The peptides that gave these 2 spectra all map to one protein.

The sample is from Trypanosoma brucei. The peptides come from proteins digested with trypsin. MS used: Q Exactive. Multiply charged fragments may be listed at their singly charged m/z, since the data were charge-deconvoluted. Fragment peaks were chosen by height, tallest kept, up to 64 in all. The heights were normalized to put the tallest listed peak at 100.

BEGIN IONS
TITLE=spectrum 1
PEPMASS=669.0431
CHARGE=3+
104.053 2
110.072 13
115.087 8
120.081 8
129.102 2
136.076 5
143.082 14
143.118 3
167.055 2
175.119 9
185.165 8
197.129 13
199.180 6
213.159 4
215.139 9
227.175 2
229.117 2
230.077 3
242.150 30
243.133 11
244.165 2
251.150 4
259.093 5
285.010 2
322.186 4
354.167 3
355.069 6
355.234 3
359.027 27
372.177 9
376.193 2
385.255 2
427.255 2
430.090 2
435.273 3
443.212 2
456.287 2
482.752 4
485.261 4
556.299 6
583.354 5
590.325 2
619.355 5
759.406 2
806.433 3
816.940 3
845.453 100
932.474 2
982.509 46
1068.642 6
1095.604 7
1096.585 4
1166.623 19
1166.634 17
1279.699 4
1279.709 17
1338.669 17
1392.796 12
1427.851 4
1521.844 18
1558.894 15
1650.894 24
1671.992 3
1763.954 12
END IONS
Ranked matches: {"AAVLEELIALHPEYAPLR": "99%"}
Peak assignments: 110.072 (imm H), 115.087 (a2), 136.076 (imm Y), 143.082 (b2), 175.119 (y1), 185.165 (int(VL-CO)), 199.180 (int(LI-CO)), 213.159 (int(VL)), 215.139 (int(LE-CO)), 227.175 (int(LI)), 242.150 (b3), 243.133 (int(LE)), 251.150 (int(LH)), 259.093 (int(EE)), 322.186 (int(ALH)), 354.167 (int(LEE-H2O)), 355.234 (b4), 372.177 (int(LEE)), 385.255 (y3), 427.255 (int(ELIA)), 435.273 (int(IALH)), 456.287 (y4), 482.752 (y8-H2O 2+), 485.261 (int(LEEL)), 619.355 (y5), 816.940 (y14-H2O 2+), 845.453 (y7), 982.509 (y8), 1095.604 (y9), 1166.634 (y10), 1279.709 (y11), 1392.796 (y12), 1521.844 (y13), 1650.894 (y14), 1763.954 (y15)

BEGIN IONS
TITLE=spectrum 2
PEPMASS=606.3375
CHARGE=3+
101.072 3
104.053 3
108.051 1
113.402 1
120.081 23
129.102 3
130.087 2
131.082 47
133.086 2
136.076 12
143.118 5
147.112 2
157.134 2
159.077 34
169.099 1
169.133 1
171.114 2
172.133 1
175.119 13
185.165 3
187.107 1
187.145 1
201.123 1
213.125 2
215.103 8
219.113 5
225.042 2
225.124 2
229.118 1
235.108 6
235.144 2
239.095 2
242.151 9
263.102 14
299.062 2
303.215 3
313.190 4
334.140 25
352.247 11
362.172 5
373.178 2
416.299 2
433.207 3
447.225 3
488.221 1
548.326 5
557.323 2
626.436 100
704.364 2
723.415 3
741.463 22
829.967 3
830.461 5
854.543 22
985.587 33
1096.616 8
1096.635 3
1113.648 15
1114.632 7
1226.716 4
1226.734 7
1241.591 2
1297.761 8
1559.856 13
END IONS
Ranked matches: {"SAVDFALQMLDPLLKR": "99%"}
Peak assignments: 101.072 (imm Q), 104.053 (imm M), 120.081 (imm F), 131.082 (a2), 143.118 (int(AV-CO)), 159.077 (b2), 171.114 (int(AV)), 175.119 (y1), 187.107 (int(VD-CO)), 201.123 (int(LD-CO)), 215.103 (int(VD)), 219.113 (int(FA)), 229.118 (int(LD)), 235.108 (int(DF-CO)), 242.151 (int(LQ)), 263.102 (int(DF)), 303.215 (y2), 313.190 (int(ALQ)), 334.140 (int(DFA)), 362.172 (int(VDF)), 373.178 (b4), 416.299 (y3), 433.207 (int(AVDF)), 447.225 (int(DFAL)), 488.221 (int(QMLD)), 548.326 (y9-H2O 2+), 557.323 (y9 2+), 626.436 (y5), 704.364 (b7), 741.463 (y6), 829.967 (y14 2+), 854.543 (y7), 985.587 (y8), 1096.616 (y9-NH3), 1113.648 (y9), 1226.734 (y10), 1297.761 (y11), 1559.856 (y13)

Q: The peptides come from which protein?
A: Uncharacterized protein (Tb11.01.2460, Q383L0).

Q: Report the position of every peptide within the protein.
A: SAVDFALQMLDPLLKR (123-138), AAVLEELIALHPEYAPLR (243-260).

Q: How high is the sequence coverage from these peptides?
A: The peptides cover 34 of the 408 residues, i.e. 8%.